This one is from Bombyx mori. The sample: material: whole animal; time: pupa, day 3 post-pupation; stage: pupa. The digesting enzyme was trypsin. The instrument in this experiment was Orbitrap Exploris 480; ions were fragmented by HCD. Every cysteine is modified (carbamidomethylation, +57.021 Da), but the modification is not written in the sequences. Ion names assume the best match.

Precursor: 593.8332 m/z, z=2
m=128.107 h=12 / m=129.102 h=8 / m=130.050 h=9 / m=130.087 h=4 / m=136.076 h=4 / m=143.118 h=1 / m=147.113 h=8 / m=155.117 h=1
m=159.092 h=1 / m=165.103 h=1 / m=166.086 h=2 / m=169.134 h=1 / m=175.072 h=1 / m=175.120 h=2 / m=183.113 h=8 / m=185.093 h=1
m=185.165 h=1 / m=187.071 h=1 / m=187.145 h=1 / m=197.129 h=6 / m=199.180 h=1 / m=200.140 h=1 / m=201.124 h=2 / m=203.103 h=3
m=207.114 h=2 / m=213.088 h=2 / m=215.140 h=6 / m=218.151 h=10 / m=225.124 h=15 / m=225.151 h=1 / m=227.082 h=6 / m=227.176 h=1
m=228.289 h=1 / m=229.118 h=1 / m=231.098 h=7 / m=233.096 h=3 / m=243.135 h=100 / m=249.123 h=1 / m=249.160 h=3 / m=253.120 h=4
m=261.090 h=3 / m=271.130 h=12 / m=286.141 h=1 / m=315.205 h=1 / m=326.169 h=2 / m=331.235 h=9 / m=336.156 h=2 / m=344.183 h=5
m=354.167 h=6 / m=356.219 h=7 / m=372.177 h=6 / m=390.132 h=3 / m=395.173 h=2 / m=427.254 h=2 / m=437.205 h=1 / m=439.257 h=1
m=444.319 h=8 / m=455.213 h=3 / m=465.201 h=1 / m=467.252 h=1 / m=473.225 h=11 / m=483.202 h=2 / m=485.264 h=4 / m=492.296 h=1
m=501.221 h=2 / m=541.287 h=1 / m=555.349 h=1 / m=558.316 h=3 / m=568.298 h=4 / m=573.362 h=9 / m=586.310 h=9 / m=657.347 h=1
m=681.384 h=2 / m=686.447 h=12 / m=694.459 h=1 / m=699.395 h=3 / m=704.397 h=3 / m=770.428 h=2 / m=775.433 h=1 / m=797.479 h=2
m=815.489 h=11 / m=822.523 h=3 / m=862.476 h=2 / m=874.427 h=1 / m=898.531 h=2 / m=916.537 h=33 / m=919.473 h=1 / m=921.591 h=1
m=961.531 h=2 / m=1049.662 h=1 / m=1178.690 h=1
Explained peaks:
  147.113 y1+
  218.151 y2+
  331.235 y3+
  444.319 y4+
  573.362 y5+
  686.447 y6+
  815.489 y7+
  916.537 y8+
  271.130 b2+
  372.177 b3+
  501.221 b4+
  129.102 y1-H2O+
  130.087 y1-NH3+
  200.140 y2-H2O+
  201.124 y2-NH3+
  555.349 y5-H2O+
  797.479 y7-H2O+
  898.531 y8-H2O+
  253.120 b2-H2O+
  354.167 b3-H2O+
  130.050 a1+
  243.135 a2+
  344.183 a3+
  473.225 a4+
  187.145 int. IT-CO
  197.129 int. IT-H2O
  199.180 int. LL-CO
  203.103 int. TE-CO
  213.088 int. TE-H2O
  215.140 int. IT
  227.176 int. LL
  231.098 int. TE
  356.219 int. IEL
  427.254 int. ELLA
  485.264 int. EIEL
Candidate: [Acetyl]-DITEIELLAK - more likely than not, 80%; or something else - less likely, 20%